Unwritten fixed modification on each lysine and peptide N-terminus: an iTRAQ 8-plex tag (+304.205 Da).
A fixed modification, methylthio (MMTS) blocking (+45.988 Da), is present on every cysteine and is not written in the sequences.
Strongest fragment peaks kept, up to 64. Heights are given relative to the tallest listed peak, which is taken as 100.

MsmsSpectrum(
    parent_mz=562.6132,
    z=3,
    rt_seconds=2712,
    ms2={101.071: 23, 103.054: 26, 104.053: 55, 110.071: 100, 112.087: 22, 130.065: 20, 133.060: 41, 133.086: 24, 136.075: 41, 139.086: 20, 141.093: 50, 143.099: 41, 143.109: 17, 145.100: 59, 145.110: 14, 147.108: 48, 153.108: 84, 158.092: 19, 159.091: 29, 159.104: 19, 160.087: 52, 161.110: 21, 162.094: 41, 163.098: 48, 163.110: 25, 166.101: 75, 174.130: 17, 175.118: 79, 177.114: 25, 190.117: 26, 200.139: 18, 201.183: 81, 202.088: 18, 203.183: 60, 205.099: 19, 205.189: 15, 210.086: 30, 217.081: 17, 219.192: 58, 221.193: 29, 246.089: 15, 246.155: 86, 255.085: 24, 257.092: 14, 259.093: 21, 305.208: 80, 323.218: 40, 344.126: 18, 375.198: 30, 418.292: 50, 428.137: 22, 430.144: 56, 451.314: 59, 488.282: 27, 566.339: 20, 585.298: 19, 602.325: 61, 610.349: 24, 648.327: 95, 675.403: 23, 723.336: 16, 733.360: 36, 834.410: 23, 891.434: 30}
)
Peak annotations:
104.053: M immonium
112.087: R-NH3 immonium
158.092: y1-NH3
175.118: y1
246.155: y2
375.198: y3
488.282: y4
585.298: y5-NH3
602.325: y5
648.327: b3
733.360: y6
834.410: y7
891.434: y8
Interpretation: PMDFGTMNLEAR
Confidence: high, 99%
Modifications: only the fixed ones
Calculated monoisotopic mass: 1684.8220 Da
Share of listed intensity explained: 24%
Bonds covered: 9 of 11
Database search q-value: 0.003
Organism: Trichinella pseudospiralis
Order not shown by the fragments: P1-D3

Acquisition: Biological source: Trichinella pseudospiralis. Sample conditions: material: excretory-secretory products of muscle larvae; time: muscle larva stage; isolates mixed: USA, Australia, Russia (2 channels each). Peptides were produced with trypsin as the protease. Source instrument: Q Exactive.